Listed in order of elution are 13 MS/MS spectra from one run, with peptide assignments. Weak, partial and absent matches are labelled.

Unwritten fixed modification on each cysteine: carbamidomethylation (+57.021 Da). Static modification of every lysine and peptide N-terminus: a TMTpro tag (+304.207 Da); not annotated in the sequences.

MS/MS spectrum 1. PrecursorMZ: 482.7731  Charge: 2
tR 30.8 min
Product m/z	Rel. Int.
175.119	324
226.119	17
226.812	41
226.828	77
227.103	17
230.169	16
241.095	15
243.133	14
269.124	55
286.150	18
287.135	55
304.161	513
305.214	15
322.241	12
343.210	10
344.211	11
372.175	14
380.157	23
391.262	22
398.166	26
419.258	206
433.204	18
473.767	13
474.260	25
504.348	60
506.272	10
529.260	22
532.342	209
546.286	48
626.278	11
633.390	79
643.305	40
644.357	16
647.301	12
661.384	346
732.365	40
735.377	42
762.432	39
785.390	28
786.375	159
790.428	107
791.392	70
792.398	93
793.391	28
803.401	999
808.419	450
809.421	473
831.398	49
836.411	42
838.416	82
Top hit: unassigned
Neutral mass: 963.532 Da

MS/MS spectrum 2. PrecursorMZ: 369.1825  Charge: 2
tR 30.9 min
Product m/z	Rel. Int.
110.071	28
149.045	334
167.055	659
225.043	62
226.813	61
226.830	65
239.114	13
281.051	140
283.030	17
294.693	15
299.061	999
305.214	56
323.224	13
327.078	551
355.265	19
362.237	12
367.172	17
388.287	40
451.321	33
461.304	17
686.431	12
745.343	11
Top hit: unassigned
Neutral mass: 736.350 Da

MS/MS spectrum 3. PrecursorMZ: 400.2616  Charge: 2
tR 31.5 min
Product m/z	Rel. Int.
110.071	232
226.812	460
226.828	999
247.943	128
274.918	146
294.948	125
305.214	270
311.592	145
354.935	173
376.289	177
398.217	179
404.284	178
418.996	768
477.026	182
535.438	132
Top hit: unknown
Neutral mass: 798.509 Da

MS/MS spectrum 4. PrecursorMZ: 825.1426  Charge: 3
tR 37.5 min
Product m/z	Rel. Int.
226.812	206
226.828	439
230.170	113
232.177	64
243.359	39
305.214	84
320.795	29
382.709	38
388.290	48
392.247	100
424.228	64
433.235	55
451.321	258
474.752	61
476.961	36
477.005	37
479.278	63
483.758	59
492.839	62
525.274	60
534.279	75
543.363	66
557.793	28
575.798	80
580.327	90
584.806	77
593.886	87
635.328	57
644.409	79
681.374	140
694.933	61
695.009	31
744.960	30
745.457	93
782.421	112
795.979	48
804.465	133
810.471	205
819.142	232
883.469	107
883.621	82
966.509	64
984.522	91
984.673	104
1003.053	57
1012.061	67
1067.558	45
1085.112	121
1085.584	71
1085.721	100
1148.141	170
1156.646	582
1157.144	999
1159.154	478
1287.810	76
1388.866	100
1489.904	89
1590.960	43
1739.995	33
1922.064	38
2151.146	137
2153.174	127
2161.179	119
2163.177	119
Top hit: unknown
Neutral mass: 2472.406 Da

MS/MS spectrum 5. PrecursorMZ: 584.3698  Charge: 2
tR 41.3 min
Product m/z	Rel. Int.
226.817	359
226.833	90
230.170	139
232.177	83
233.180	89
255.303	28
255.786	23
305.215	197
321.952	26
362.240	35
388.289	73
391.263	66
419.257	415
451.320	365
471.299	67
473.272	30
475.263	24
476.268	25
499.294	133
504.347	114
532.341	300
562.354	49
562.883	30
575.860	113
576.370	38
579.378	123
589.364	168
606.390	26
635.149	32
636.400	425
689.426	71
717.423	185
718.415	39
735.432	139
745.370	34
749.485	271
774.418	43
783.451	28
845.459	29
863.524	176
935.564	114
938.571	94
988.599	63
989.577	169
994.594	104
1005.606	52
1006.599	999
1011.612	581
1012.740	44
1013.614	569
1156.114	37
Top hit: no reliable match
Neutral mass: 1166.725 Da

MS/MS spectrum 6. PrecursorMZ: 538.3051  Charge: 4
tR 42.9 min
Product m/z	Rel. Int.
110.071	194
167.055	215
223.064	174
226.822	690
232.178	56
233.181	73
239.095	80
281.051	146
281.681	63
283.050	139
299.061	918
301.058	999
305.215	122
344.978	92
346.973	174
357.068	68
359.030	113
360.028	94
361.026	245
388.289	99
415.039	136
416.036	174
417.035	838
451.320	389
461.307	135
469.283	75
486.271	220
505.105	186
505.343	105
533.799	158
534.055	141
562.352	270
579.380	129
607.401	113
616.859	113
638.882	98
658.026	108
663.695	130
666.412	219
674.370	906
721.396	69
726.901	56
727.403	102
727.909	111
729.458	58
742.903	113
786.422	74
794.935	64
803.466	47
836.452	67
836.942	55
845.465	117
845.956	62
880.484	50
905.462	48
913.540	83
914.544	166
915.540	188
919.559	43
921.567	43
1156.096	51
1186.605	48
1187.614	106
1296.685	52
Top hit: unknown
Neutral mass: 2149.191 Da

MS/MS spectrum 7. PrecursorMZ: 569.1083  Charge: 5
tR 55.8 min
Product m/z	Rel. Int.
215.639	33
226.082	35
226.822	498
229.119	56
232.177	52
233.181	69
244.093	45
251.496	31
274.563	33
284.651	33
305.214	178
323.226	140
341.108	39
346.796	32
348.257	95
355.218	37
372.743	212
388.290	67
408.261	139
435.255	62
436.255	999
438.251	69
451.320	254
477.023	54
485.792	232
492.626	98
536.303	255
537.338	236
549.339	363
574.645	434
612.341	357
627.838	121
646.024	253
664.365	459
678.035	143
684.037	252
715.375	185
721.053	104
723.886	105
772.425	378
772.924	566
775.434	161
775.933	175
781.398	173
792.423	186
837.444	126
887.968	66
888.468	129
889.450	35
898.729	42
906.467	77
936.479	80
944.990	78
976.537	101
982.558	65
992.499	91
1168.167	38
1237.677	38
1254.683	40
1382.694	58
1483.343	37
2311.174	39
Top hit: no confident match
Neutral mass: 2840.505 Da

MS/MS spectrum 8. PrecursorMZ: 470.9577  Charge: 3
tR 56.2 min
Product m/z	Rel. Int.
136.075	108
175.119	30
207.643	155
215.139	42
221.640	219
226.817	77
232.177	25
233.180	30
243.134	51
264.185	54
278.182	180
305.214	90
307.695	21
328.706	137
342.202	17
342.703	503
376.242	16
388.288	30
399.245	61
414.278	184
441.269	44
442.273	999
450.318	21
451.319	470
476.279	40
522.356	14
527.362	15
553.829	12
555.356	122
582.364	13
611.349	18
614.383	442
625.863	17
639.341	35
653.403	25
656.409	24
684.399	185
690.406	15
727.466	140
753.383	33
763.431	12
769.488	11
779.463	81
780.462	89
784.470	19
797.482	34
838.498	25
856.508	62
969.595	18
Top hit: no reliable match
Neutral mass: 1409.851 Da

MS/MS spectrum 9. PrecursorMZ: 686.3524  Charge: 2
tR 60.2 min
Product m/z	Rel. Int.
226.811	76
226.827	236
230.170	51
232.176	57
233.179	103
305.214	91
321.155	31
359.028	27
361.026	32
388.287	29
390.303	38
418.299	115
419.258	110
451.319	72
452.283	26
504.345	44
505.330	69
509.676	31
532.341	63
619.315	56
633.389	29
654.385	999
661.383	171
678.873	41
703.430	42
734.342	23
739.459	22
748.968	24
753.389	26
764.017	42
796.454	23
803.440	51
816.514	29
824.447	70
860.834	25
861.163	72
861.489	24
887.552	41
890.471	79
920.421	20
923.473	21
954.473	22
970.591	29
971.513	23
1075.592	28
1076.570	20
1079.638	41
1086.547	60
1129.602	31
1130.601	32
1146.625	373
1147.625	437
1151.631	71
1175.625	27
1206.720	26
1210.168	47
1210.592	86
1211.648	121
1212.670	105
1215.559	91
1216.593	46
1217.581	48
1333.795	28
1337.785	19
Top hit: FWDSTAGQR (speculative)
Neutral mass: 1370.690 Da
Assignments: 619.32 y6+, 734.34 y7+, 920.42 y8+, 452.28 b1+, 753.39 b3+, 305.21 cleaved tag
Probable second peptide in the scan: LSPTLAM(ox)YR/2 at m/z 686.38, with 505.33 b2+, 703.43 b4+, 816.51 b5+, 887.55 b6+, 954.47 y8+

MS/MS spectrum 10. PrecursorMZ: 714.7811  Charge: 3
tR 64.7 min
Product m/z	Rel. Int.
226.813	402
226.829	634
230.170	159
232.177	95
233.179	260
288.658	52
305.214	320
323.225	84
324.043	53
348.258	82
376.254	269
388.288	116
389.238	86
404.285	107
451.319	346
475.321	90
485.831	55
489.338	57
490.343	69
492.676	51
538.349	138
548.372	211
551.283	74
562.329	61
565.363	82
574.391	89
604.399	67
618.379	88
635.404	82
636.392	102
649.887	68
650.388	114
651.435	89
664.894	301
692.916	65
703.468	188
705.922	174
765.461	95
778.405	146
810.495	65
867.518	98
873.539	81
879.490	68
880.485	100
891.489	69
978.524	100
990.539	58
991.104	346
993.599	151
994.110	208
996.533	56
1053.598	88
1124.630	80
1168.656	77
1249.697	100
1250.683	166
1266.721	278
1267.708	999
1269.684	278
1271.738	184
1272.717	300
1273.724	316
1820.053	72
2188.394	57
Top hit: AVVLADEGISKK (good)
Theoretical neutral mass: 2141.3241 Da
Explained intensity: 15%
Neutral mass: 2141.321 Da
Assignments: 451.32 y1+, 485.83 y3++, 635.40 y6++, 692.92 y7++, 376.25 b1+, 475.32 b2+, 574.39 b3+, 873.54 b6+, 348.26 a1+, 305.21 cleaved tag

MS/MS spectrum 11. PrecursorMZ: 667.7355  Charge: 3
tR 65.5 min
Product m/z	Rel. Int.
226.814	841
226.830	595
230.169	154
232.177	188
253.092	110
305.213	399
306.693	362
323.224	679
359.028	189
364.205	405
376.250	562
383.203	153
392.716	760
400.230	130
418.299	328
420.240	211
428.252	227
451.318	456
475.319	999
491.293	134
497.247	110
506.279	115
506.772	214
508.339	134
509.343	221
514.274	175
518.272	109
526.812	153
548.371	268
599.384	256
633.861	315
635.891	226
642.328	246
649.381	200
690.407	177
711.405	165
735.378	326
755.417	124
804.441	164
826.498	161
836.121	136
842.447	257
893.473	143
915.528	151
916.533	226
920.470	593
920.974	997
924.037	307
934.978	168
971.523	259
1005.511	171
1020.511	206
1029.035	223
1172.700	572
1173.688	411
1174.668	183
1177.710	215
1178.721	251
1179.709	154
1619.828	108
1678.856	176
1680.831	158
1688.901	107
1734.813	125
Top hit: unidentified
Neutral mass: 2000.185 Da

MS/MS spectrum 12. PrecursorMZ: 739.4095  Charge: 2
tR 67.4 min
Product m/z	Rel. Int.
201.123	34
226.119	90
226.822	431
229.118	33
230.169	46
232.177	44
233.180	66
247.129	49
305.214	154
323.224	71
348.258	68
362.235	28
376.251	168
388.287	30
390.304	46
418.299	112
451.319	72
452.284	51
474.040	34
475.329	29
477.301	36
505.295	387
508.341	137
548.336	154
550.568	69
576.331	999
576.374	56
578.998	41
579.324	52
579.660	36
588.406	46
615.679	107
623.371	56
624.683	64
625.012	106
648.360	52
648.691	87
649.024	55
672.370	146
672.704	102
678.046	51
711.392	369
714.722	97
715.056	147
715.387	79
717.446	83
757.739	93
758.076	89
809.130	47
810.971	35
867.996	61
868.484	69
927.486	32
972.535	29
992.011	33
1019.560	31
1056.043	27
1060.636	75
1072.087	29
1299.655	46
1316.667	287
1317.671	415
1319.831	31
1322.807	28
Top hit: unidentified
Neutral mass: 1476.804 Da

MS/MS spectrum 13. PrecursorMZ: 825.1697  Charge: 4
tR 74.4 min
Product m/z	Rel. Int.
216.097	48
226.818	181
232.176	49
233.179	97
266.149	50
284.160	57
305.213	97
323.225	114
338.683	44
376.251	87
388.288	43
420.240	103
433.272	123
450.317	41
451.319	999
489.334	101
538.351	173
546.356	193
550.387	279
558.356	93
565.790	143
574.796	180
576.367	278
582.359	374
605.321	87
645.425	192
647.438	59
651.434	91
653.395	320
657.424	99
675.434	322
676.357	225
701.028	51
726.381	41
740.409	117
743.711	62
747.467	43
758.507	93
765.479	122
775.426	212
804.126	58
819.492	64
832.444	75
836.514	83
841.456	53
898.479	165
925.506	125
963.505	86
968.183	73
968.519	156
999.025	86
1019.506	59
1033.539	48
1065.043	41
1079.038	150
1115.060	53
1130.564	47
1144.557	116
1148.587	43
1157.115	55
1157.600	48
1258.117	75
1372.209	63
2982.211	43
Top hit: not identified
Neutral mass: 3296.650 Da

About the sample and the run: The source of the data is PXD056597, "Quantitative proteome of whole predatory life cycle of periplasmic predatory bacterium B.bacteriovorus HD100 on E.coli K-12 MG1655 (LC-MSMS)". Sampled organism(s): Bdellovibrio bacteriovorus HD100. Conditions of this sample: strain: HD100 and K-12 MG1655; material: cell pellet; genotype: wild type; medium: Ca/HEPES buffer. The proteins were cleaved with trypsin. Mass spectrometer: Orbitrap Fusion Lumos.